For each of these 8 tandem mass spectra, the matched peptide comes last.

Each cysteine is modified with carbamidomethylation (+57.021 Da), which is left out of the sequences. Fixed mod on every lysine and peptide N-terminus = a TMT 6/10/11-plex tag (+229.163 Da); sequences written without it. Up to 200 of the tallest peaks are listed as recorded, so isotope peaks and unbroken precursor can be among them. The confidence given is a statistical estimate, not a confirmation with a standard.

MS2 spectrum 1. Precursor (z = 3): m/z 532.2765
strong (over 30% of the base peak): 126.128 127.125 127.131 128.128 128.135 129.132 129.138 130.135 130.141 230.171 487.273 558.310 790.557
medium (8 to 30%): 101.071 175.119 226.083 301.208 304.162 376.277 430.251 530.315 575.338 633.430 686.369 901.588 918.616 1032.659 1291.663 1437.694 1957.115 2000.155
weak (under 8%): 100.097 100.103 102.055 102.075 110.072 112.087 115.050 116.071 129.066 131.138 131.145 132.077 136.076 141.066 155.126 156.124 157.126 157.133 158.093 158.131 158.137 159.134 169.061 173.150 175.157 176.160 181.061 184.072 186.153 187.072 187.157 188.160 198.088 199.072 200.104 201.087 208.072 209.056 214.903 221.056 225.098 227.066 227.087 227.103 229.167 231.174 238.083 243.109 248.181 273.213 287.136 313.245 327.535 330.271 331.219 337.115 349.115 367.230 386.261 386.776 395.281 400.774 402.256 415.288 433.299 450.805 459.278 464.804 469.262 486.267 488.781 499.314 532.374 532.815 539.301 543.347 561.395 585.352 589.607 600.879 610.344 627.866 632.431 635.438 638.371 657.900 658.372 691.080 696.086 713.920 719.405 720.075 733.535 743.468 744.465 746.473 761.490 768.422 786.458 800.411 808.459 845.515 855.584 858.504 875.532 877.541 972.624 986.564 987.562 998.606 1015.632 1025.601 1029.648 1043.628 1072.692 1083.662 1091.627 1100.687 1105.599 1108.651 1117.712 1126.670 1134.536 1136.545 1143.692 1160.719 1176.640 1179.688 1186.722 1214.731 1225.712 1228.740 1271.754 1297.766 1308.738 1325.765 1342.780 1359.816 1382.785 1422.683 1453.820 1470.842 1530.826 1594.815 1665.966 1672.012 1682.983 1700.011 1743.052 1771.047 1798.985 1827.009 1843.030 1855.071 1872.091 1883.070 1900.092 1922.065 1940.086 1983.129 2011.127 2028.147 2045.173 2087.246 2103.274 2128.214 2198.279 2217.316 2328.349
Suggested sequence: EKEMEADER
Estimated probability: 0.90
Formula: C60[13C]8H113N15[15N]2O24S; Explained intensity: 54%; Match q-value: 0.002; Protein: RNA-binding protein 25 (RBM25, P49756); Position in protein: 526-534; Precursor neutral mass: 1593.808 Da
Identified fragments: 129.132 -> reporter ion, 130.135 -> reporter ion, 230.171 -> tag ion, 129.138 -> reporter ion, 130.141 -> reporter ion, 128.135 -> reporter ion, 127.125 -> reporter ion, 128.128 -> reporter ion, 127.131 -> reporter ion, 126.128 -> reporter ion, 304.162 -> y2, 1291.663 -> b7, 175.119 -> y1, 231.174 -> tag ion M+1, 1594.815 -> prec, 131.138 -> reporter ion, 1105.599 -> b5, 102.055 -> imm E, 845.515 -> b3, 158.093 -> y1-NH3, 131.145 -> reporter ion, 1176.640 -> b6, 112.087 -> imm R-NH3, 287.136 -> y2-NH3, 488.781 -> b4^2, 331.219 -> a1

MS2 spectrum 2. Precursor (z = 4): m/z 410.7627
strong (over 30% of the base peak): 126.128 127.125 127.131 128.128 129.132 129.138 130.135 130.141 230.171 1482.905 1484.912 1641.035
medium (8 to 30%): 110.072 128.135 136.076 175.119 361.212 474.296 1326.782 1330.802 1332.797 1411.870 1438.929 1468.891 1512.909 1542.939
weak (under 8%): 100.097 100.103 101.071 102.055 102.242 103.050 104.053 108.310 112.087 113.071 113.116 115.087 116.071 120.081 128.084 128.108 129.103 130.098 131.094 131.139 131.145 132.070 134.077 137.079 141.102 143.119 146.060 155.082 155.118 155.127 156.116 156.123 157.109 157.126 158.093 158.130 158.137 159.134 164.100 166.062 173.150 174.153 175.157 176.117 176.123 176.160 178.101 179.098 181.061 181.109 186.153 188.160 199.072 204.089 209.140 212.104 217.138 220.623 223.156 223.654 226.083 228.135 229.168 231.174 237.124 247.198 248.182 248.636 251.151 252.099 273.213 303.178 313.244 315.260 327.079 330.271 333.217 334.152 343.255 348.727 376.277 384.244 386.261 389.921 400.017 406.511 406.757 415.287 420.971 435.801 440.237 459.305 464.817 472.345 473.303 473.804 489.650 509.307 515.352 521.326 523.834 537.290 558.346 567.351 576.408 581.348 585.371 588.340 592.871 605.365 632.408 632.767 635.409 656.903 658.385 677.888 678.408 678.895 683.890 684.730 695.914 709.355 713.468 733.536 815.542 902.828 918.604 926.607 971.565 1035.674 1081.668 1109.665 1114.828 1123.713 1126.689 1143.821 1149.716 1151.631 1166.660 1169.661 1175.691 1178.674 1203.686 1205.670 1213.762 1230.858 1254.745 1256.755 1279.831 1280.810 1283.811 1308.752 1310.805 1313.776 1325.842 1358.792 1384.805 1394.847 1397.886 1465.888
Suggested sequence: MINKYKR
Estimated probability: 0.90
Formula: C66[13C]12H133N16[15N]3O16S; Explained intensity: 51%; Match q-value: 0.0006; Protein: Putative lipid scramblase CLPTM1 (CLPTM1, O96005); Position in protein: 196-202; Precursor neutral mass: 1639.022 Da
Identified fragments: 129.132 -> reporter ion, 230.171 -> tag ion, 127.131 -> reporter ion, 127.125 -> reporter ion, 128.128 -> reporter ion, 129.138 -> reporter ion, 126.128 -> reporter ion, 130.135 -> reporter ion, 130.141 -> reporter ion, 128.135 -> reporter ion, 175.119 -> y1, 361.212 -> b1, 474.296 -> b2, 136.076 -> imm Y, 231.174 -> tag ion M+1, 1279.831 -> y6, 515.352 -> y2-NH3, 473.303 -> b4^2, 112.087 -> imm R-NH3, 131.139 -> reporter ion, 1149.716 -> y5-NH3, 158.093 -> y1-NH3, 333.217 -> a1, 131.145 -> reporter ion, 176.123 -> y1 M+1, 104.053 -> imm M, 1035.674 -> y4-NH3, 588.340 -> b3, 157.109 -> y1-H2O, 137.079 -> imm Y M+1, 406.511 -> prec-NH3^4

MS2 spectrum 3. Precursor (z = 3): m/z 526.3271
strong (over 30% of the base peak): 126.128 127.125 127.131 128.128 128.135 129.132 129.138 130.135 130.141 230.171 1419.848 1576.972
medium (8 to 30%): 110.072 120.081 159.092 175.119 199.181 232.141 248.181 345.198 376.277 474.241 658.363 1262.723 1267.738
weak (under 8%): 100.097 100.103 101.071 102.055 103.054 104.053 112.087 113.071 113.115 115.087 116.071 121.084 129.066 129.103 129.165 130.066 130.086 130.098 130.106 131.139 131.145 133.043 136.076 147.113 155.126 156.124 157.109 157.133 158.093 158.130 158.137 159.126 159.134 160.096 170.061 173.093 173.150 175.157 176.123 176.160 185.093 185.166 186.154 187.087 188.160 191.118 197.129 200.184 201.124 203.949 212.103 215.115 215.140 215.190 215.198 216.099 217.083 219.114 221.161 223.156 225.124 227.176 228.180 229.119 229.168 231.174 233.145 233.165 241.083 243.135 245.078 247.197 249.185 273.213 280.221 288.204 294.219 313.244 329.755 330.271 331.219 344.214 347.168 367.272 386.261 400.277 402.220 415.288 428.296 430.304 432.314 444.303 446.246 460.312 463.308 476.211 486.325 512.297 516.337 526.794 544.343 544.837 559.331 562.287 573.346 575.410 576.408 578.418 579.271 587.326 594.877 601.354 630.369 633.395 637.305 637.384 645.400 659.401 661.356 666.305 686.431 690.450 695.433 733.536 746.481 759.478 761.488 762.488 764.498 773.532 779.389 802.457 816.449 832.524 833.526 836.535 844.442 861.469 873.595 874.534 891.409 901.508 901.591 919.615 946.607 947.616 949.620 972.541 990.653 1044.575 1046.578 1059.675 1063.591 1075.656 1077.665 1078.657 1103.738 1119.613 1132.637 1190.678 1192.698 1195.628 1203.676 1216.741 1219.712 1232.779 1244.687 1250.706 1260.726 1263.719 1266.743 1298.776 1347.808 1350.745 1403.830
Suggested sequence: DELAWKK
Estimated probability: 0.99
Formula: C65[13C]12H124N13[15N]3O18; Explained intensity: 65%; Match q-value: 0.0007; Protein: Alpha-2-macroglobulin receptor-associated protein (LRPAP1, P30533); Position in protein: 89-95; Precursor neutral mass: 1575.959 Da
Identified fragments: 129.132 -> reporter ion, 1576.972 -> prec, 127.131 -> reporter ion, 128.128 -> reporter ion, 126.128 -> reporter ion, 130.135 -> reporter ion, 129.138 -> reporter ion, 127.125 -> reporter ion, 130.141 -> reporter ion, 230.171 -> tag ion, 128.135 -> reporter ion, 376.277 -> y1, 658.363 -> b4, 474.241 -> b2, 159.092 -> imm W, 345.198 -> b1, 1232.779 -> y6, 587.326 -> b3, 1103.738 -> y5, 990.653 -> y4, 460.312 -> y3^2, 446.246 -> a2, 231.174 -> tag ion M+1, 131.139 -> reporter ion, 844.442 -> b5, 131.145 -> reporter ion, 601.354 -> b6^2, 102.055 -> imm E, 919.615 -> y3, 816.449 -> a5, 559.331 -> a3, 367.272 -> y2^2, 630.369 -> a4, 733.536 -> y2, 160.096 -> imm W M+1

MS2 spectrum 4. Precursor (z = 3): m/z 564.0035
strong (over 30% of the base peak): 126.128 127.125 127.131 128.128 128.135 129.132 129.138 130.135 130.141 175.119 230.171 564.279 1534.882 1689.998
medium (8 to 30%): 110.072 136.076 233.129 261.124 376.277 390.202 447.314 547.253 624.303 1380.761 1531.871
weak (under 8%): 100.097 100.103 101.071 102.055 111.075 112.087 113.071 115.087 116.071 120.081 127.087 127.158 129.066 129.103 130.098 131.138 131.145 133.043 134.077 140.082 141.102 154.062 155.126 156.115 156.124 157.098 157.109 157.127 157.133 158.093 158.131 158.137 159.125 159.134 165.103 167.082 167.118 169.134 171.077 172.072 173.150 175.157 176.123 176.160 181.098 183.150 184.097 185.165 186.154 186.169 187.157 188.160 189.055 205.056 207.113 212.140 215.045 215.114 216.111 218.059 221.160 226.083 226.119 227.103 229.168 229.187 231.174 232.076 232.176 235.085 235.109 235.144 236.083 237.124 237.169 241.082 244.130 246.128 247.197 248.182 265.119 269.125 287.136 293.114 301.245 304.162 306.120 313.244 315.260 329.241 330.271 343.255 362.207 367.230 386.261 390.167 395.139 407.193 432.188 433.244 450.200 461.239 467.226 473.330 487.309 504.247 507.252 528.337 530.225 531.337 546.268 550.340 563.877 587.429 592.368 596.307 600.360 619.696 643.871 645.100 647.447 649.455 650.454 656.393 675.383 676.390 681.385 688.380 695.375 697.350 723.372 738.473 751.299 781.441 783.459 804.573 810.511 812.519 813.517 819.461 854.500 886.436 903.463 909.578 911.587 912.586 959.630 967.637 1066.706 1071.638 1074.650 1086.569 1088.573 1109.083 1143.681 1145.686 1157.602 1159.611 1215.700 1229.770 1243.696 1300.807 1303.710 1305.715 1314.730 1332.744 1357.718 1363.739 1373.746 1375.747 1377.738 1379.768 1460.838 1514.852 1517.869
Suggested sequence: CAYVYKAK
Estimated probability: 0.99
Formula: C70[13C]12H131N14[15N]3O18S; Explained intensity: 64%; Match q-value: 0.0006; Protein: Large ribosomal subunit protein eL33 (RPL35A, P18077); Position in protein: 47-54; Precursor neutral mass: 1688.989 Da
Identified fragments: 129.132 -> reporter ion, 127.131 -> reporter ion, 127.125 -> reporter ion, 128.128 -> reporter ion, 126.128 -> reporter ion, 1689.998 -> prec, 129.138 -> reporter ion, 230.171 -> tag ion, 130.141 -> reporter ion, 130.135 -> reporter ion, 128.135 -> reporter ion, 376.277 -> y1, 447.314 -> y2, 624.303 -> b3, 136.076 -> imm Y, 390.202 -> b1, 1300.807 -> y7, 967.637 -> y4, 461.239 -> b2, 723.372 -> b4, 362.207 -> a1, 231.174 -> tag ion M+1, 1066.706 -> y5, 1229.770 -> y6, 886.436 -> b5, 1243.696 -> b6, 804.573 -> y3, 131.138 -> reporter ion, 433.244 -> a2, 131.145 -> reporter ion, 1314.730 -> b7, 596.307 -> a3, 695.375 -> a4, 133.043 -> imm C(cam), 1215.700 -> a6, 232.176 -> tag ion M+2

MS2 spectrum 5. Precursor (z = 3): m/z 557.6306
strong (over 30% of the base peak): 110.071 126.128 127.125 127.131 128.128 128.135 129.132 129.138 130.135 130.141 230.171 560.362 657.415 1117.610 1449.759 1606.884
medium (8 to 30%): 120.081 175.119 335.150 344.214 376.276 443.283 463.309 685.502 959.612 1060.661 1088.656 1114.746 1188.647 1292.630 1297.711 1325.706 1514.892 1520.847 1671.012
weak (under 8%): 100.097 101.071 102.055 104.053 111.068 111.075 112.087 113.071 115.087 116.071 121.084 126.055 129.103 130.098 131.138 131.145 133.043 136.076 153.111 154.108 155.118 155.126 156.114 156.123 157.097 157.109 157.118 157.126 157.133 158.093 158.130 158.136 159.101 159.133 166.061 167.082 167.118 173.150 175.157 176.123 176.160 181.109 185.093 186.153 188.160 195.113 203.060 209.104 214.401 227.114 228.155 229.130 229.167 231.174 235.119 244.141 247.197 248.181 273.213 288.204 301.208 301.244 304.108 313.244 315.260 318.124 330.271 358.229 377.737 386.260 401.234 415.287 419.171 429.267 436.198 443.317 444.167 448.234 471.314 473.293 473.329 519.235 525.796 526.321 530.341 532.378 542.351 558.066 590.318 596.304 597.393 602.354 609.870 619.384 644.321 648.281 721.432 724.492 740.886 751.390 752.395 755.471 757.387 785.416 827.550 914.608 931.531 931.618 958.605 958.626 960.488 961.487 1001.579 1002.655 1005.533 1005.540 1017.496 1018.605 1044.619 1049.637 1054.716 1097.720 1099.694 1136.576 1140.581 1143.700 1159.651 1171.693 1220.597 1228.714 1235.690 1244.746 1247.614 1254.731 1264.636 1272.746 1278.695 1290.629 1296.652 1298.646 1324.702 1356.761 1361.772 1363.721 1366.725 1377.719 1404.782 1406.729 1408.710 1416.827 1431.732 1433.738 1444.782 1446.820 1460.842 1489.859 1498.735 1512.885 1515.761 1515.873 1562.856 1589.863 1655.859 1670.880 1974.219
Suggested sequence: LQMKEM[+15.9949]TCR
Estimated probability: 0.90
Formula: C63[13C]8H125N17[15N]2O20S3; Explained intensity: 50%; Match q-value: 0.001; Protein: Proteasome subunit alpha type-3 (PSMA3, P25788); Position in protein: 180-188; Precursor neutral mass: 1669.870 Da
Identified fragments: 129.132 -> reporter ion, 130.135 -> reporter ion, 128.128 -> reporter ion, 127.125 -> reporter ion, 230.171 -> tag ion, 129.138 -> reporter ion, 127.131 -> reporter ion, 126.128 -> reporter ion, 128.135 -> reporter ion, 130.141 -> reporter ion, 175.119 -> y1, 1060.661 -> a5, 1088.656 -> b5, 335.150 -> y2, 959.612 -> b4, 112.087 -> imm R-NH3, 158.093 -> y1-NH3, 318.124 -> y2-NH3, 471.314 -> b2, 1264.636 -> y8-CH4SO, 519.235 -> y4-CH4SO, 1171.693 -> b6-CH4SO, 315.260 -> a1, 931.618 -> a4, 133.043 -> imm C(cam), 102.055 -> imm E, 231.174 -> tag ion M+1, 131.138 -> reporter ion, 1670.880 -> prec, 436.198 -> y3, 1272.746 -> b7-CH4SO, 1136.576 -> y7-CH4SO, 131.145 -> reporter ion, 443.317 -> a2, 602.354 -> b3, 419.171 -> y3-NH3, 101.071 -> imm Q, 157.109 -> y1-H2O, 1005.540 -> y6-CH4SO, 648.281 -> y5-CH4SO, 104.053 -> imm M, 176.123 -> y1 M+1, 1235.690 -> b6

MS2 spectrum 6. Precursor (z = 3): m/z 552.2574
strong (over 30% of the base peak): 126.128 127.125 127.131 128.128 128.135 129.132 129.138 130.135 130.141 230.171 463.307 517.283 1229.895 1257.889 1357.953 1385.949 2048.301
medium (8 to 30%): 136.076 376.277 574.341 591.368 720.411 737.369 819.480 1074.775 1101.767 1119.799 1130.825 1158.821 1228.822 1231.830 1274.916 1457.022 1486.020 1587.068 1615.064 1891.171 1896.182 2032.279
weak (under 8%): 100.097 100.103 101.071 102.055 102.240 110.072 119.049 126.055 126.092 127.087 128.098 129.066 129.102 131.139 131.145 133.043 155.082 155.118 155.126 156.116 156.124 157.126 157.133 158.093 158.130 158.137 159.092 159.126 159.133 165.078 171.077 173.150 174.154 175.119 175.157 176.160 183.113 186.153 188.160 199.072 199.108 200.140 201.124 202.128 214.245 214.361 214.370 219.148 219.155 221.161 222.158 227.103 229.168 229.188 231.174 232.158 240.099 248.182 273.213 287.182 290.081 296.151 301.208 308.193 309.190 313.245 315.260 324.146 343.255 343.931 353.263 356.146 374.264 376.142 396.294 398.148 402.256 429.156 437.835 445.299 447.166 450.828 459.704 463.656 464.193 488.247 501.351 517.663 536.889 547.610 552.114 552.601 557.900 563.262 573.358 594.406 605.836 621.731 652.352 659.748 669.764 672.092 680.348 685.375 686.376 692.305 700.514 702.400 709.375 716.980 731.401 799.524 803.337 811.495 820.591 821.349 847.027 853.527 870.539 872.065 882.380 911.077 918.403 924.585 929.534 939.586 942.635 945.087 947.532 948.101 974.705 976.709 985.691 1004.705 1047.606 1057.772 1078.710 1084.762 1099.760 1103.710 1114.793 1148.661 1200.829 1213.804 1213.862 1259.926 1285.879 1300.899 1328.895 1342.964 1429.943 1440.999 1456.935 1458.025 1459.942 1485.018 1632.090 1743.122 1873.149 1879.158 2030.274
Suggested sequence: ATDYGPEEVCER
Estimated probability: 0.90
Formula: C66[13C]4H108N17[15N]O26S; Explained intensity: 50%; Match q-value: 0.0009; Protein: TSC22 domain family protein 2 (TSC22D2, O75157); Position in protein: 54-65; Precursor neutral mass: 1653.750 Da
Identified fragments: 129.132 -> reporter ion, 127.131 -> reporter ion, 127.125 -> reporter ion, 128.128 -> reporter ion, 126.128 -> reporter ion, 130.141 -> reporter ion, 129.138 -> reporter ion, 230.171 -> tag ion, 130.135 -> reporter ion, 128.135 -> reporter ion, 517.283 -> b3, 136.076 -> imm Y, 737.369 -> b5, 692.305 -> y5, 175.119 -> y1, 821.349 -> y6, 231.174 -> tag ion M+1, 563.262 -> y4, 680.348 -> b4, 464.193 -> y3, 131.139 -> reporter ion, 803.337 -> y6-H2O, 102.055 -> imm E, 301.208 -> b1, 131.145 -> reporter ion, 918.403 -> y7, 652.352 -> a4, 447.166 -> y3-NH3, 402.256 -> b2, 133.043 -> imm C(cam), 273.213 -> a1, 374.264 -> a2, 158.093 -> y1-NH3, 709.375 -> a5, 459.704 -> y7^2

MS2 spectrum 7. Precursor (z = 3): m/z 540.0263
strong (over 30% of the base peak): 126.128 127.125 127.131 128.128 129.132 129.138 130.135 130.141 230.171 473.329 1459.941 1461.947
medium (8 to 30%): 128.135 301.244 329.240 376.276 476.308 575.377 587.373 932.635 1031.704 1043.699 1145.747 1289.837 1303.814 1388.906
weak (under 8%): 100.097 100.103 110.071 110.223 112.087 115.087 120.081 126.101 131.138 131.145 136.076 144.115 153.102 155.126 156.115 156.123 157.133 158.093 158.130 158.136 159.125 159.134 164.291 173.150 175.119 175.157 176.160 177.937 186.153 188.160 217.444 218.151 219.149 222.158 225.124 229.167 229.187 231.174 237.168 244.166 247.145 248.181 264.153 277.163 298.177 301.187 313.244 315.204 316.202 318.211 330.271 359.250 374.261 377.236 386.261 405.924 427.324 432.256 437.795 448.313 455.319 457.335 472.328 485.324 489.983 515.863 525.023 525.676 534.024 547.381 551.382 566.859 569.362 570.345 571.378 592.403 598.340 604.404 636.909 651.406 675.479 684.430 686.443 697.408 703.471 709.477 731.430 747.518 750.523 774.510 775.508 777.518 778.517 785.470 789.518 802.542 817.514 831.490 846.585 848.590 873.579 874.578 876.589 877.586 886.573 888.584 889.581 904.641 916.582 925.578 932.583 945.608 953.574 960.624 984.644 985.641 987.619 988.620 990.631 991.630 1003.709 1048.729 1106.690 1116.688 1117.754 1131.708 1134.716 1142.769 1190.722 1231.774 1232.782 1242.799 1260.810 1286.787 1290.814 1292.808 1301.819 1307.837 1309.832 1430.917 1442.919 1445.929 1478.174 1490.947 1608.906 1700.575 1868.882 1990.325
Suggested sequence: VFVKVNPK
Estimated probability: 0.99
Formula: C69[13C]12H135N14[15N]3O16; Explained intensity: 69%; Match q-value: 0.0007; Protein: Ketosamine-3-kinase (FN3KRP, Q9HA64); Position in protein: 38-45; Precursor neutral mass: 1617.057 Da
Identified fragments: 129.132 -> reporter ion, 127.131 -> reporter ion, 230.171 -> tag ion, 130.141 -> reporter ion, 127.125 -> reporter ion, 128.128 -> reporter ion, 126.128 -> reporter ion, 129.138 -> reporter ion, 130.135 -> reporter ion, 473.329 -> y2, 1289.837 -> y7, 1145.747 -> b6, 128.135 -> reporter ion, 329.240 -> b1, 932.635 -> b4, 301.244 -> a1, 587.373 -> y3, 476.308 -> b2, 376.276 -> y1, 1043.699 -> y5, 1031.704 -> b5, 575.377 -> b3, 1142.769 -> y6, 686.443 -> y4, 1117.754 -> a6, 1003.709 -> a5, 904.641 -> a4, 231.174 -> tag ion M+1, 703.471 -> int FVKV, 604.404 -> int FVK, 547.381 -> a3, 570.345 -> y3-NH3, 448.313 -> a2, 131.138 -> reporter ion, 569.362 -> y3-H2O, 131.145 -> reporter ion, 120.081 -> imm F, 571.378 -> int KVN, 1242.799 -> b7, 359.250 -> y1-NH3, 237.168 -> y2^2, 534.024 -> prec-H2O^3, 455.319 -> y2-H2O, 636.909 -> y7-NH3^2

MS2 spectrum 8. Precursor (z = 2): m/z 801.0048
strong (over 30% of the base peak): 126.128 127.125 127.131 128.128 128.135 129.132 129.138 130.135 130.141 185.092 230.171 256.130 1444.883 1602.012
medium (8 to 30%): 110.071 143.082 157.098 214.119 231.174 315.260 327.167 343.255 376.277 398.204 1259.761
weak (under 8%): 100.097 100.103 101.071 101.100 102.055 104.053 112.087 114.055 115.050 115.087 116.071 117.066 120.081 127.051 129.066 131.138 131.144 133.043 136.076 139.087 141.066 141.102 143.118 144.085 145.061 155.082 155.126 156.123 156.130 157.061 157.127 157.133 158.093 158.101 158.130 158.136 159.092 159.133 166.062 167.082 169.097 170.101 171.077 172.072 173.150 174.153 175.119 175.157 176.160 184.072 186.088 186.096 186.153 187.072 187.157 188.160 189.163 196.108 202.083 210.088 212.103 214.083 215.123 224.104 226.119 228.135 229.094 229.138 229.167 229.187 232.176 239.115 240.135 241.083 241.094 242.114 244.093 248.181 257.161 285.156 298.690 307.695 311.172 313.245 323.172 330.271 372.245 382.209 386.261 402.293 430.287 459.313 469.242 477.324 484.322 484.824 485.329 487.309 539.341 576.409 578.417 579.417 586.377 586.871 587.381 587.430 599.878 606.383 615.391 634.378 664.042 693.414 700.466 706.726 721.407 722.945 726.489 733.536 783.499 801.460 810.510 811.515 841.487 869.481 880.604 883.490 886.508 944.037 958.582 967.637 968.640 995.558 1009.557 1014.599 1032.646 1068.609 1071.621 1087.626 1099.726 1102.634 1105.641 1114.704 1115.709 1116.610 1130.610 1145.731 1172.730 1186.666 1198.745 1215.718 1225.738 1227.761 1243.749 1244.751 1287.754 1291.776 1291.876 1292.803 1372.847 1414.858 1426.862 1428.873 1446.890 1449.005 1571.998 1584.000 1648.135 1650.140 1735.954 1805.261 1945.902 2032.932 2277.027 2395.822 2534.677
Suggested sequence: LSGFSFKK
Estimated probability: 0.90
Formula: C68[13C]12H128N13[15N]3O17; Explained intensity: 59%; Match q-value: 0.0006; Protein: Myristoylated alanine-rich C-kinase substrate (MARCKS, P29966); Position in protein: 166-173; Precursor neutral mass: 1599.995 Da
Identified fragments: 129.132 -> reporter ion, 130.135 -> reporter ion, 230.171 -> tag ion, 128.128 -> reporter ion, 129.138 -> reporter ion, 127.131 -> reporter ion, 130.141 -> reporter ion, 127.125 -> reporter ion, 128.135 -> reporter ion, 126.128 -> reporter ion, 376.277 -> y1, 343.255 -> b1, 315.260 -> a1, 231.174 -> tag ion M+1, 131.138 -> reporter ion, 733.536 -> y2, 430.287 -> b2, 487.309 -> b3, 131.144 -> reporter ion, 880.604 -> y3, 1225.738 -> b7, 634.378 -> b4, 606.383 -> a4, 721.407 -> b5, 120.081 -> imm F, 967.637 -> y4, 402.293 -> a2, 232.176 -> tag ion M+2, 693.414 -> a5, 459.313 -> a3, 1114.704 -> y5, 484.322 -> y4^2

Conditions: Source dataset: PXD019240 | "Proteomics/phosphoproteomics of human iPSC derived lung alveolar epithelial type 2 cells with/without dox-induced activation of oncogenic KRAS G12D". The sample material stems from Homo sapiens. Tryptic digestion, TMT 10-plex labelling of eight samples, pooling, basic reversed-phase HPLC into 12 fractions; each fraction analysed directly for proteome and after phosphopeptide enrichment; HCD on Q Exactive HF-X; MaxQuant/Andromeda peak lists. The proteins underwent trypsin digestion. Acquired on Q Exactive HF-X. Processing: isotope clusters collapsed and converted to charge 1; other peaks left as measured.